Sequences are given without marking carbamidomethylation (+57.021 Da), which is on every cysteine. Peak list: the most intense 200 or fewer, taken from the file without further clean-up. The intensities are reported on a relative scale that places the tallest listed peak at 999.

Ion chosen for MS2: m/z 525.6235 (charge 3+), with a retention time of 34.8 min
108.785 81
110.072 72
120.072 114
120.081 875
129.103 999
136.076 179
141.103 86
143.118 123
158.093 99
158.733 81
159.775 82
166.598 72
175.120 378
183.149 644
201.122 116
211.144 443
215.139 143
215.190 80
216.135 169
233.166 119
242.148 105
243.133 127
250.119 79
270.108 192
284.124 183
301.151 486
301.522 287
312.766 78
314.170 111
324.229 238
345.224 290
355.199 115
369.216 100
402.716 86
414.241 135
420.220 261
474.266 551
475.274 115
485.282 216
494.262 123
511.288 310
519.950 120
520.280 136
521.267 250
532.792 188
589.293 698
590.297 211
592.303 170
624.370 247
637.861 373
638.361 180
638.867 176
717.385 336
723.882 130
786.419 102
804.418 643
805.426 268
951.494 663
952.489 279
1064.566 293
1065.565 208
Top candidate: KGDPILFSKDEGIR
Posterior probability: 99%
Mods: none; Formula: C70H115N19O22; Theoretical neutral mass: 1573.8464 Da; Share of listed intensity explained: 71%; Bonds covered: 10 of 13; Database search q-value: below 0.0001; Protein match: Probable acetyl-CoA acetyltransferase (OGH68_25190, A0ABY6IBR1); Residues: 213-226; Organism: Streptomyces peucetius; Order taken from the database: G2-D3, P4-I5, G12-I13
Fragment annotation: y1 = 175.120, y3 = 345.224, y4 = 474.266, y5 = 589.293, y6 = 717.385, y7 = 804.418, y7²⁺ = 402.716, y8 = 951.494, y9 = 1064.566, y9²⁺ = 532.792, y11²⁺ = 637.861, y13²⁺ = 723.882, b3 = 301.151, b5 = 511.288, b6 = 624.370, y1-NH3 = 158.093, y7-H2O = 786.419, b3-NH3 = 284.124, b5-NH3 = 494.262, b9-NH3²⁺ = 485.282, p-NH3³⁺ = 519.950, PI-CO internal = 183.149, PI internal = 211.144, SK internal = 216.135, GDP internal = 270.108, PIL internal = 324.229, immonium F = 120.081, p-NH3³⁺ iso1 = 520.280, y5 iso1 = 590.297, y11²⁺ iso1 = 638.361, y11²⁺ iso2 = 638.867, y7 iso1 = 805.426, y8 iso1 = 952.489, y9 iso1 = 1065.565

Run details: The sample is from Streptomyces peucetius subsp. caesius. The enzyme used for digestion was trypsin. Instrument and fragmentation method: Q Exactive HF, HCD.